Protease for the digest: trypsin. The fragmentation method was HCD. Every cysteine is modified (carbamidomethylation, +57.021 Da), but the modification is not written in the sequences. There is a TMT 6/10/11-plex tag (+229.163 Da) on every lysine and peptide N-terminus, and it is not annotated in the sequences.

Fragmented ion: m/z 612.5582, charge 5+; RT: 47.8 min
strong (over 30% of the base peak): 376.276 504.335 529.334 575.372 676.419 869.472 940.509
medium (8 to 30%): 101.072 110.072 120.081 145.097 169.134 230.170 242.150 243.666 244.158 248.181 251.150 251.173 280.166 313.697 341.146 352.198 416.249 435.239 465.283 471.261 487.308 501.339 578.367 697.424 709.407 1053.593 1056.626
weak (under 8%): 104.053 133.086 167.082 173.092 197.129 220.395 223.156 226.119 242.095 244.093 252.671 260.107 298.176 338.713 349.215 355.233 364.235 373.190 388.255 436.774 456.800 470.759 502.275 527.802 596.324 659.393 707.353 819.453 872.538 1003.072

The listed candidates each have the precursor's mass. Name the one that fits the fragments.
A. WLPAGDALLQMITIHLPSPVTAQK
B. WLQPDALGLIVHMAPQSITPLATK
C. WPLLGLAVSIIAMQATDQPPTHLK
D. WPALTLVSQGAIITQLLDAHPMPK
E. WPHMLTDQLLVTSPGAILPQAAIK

WLPAGDALLQMITIHLPSPVTAQK, option A. Series b and y, matched ions: 15 for A, 6 for B, 3 for C, 4 for D and 2 for E.

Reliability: 99%
Ion assignments:
mz,ion
376.276,y(1)
504.335,y(2)
252.671,y(2)++
575.372,y(3)
676.419,y(4)
338.713,y(4)++
872.538,y(6)
436.774,y(6)++
1056.626,y(8)
416.249,b(1)
529.334,b(2)
697.424,b(4)
869.472,b(6)
940.509,b(7)
1053.593,b(8)
487.308,y(2)-NH3
244.158,y(2)-NH3++
659.393,y(4)-NH3
501.339,a(2)
145.097,internal-TA-CO
169.134,internal-PV-CO
173.092,internal-TA
197.129,internal-PV
223.156,internal-IH-CO
226.119,internal-PAG
242.150,internal-LQ
244.093,internal-AGD
251.150,internal-IH
260.107,internal-QM
280.166,internal-LPS-H2O
298.176,internal-LPS
341.146,internal-PAGD
352.198,internal-TIH
355.233,internal-LLQ
364.235,internal-IHL
373.190,internal-LQM
435.239,internal-HLPS
465.283,internal-ITIH
101.072,imm. Q
104.053,imm. M
110.072,imm. H
230.170,cleaved tag